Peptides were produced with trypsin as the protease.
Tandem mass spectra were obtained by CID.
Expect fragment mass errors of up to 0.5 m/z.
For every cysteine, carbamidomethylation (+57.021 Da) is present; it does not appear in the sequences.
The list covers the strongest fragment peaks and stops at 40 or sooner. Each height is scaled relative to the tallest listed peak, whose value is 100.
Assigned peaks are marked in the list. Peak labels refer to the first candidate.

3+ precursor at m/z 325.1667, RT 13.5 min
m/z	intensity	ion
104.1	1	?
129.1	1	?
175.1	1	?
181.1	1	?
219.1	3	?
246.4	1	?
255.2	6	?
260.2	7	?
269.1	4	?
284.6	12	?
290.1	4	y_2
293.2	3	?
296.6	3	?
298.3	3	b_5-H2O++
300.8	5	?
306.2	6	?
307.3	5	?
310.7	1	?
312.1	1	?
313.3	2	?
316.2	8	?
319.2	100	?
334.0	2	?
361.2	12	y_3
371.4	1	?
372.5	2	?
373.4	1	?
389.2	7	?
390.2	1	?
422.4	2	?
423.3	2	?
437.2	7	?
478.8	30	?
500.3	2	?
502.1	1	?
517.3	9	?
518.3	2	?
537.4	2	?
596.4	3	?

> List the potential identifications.
1) QAHYIADR	0.99

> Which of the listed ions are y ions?
y2 and y3.